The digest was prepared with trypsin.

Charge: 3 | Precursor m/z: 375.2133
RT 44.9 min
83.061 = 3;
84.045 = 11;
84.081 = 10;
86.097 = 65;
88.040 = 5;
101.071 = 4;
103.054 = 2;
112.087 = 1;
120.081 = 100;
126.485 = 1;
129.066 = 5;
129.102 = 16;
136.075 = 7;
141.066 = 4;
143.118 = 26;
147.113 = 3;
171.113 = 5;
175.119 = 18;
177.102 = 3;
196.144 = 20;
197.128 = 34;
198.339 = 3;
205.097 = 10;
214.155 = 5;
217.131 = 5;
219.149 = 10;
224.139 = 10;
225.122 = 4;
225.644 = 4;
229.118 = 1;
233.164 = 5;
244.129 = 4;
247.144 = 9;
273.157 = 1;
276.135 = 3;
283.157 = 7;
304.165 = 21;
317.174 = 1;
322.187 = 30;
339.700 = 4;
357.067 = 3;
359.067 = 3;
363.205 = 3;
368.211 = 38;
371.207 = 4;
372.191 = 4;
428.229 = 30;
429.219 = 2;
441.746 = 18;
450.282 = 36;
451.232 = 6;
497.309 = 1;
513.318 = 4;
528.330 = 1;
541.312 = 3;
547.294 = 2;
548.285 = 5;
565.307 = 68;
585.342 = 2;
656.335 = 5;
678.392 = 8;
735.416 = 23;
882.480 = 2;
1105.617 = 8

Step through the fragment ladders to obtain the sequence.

The precursor has m/z 375.2133 and charge 3+, which gives a neutral mass of 1122.618 Da.

The y series goes from the C-terminus, and its starting value is water plus a proton (19.018):
y1 175.119: +156.101 = R
y2 322.187: +147.068 = F
y3 450.282: +128.095 = K
y4 565.307: +115.025 = D
y5 678.392: +113.085 = L/I
y6 735.416: +57.024 = G
y7 882.480: +147.064 = F
MH+ - last y ion: 241.15 = possibly L/I + Q

Putting the steps together: [241.15 Da]FGLDKFR. This is not a full sequence. L stands for leucine or isoleucine, which have the same mass.

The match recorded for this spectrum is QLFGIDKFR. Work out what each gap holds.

241.15: QL, 241.143 by calculation
Whole peptide: calculated 1122.619 Da, measured 1122.618.

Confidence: very strong, 99%
Annotated peaks: imm(Q-NH3) at 84.045, imm(K-NH3) at 84.081, imm(L/I) at 86.097, imm(D) at 88.040, a1 at 101.071, imm(R-NH3) at 112.087, imm(F) at 120.081, int GI-CO at 143.118, int GI at 171.113, y1 at 175.119, int FG-CO at 177.102, int FG at 205.097, a2 at 214.155, y3-NH3 2+ at 217.131, b2-H2O at 224.139, b2-NH3 at 225.122, y3 2+ at 225.644, int ID at 229.118, int DK at 244.129, y4 2+ at 283.157, y2 at 322.187, y5 2+ at 339.700, y6 2+ at 368.211, b3-H2O at 371.207, b3-NH3 at 372.191, b4-H2O at 428.229, y7 2+ at 441.746, y3 at 450.282, b5-H2O at 541.312, y4-H2O at 547.294, y4-NH3 at 548.285, y4 at 565.307, b6-H2O at 656.335, y5 at 678.392, y6 at 735.416, y7 at 882.480